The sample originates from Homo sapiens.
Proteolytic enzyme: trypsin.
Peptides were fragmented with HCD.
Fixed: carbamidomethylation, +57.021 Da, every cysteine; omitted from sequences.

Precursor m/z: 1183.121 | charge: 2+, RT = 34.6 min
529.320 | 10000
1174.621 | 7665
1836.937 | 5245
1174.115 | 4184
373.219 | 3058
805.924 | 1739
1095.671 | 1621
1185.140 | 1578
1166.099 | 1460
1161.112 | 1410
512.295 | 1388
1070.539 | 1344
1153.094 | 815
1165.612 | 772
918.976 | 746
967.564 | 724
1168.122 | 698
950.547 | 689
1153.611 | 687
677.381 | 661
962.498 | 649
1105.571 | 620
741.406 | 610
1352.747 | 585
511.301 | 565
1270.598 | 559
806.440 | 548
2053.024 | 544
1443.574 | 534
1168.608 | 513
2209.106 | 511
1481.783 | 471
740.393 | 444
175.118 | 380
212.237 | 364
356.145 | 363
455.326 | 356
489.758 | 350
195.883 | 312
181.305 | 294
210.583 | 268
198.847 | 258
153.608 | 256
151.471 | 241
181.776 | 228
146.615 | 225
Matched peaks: 175.118 is y1+; 373.219 is y3+; 529.320 is y4+; 967.564 is y8+; 1095.671 is y9+; 1352.747 is y11+; 1481.783 is y12+; 741.406 is y12++; 805.924 is y13++; 962.498 is y16++; 1270.598 is b12+; 1836.937 is b17+; 918.976 is b17++; 511.301 is y4-H2O+; 512.295 is y4-NH3+; 740.393 is y6-NH3+; 950.547 is y8-NH3+; 1174.115 is p-H2O++; 1174.621 is p-NH3++; 356.145 is internal PEE
Possible identities:
1) ILGSASPEEEQEKPILDRPTR [0.90]
Modified residues: none
Molecular formula: C101H169N29O36
Calculated monoisotopic mass: 2364.2285 Da
Backbone bonds with an ion: 9 of 20
Organism: Homo sapiens
Stretches of unproven order: I1-A5, S6-E8, Q11-E12, P14-D17, P19-T20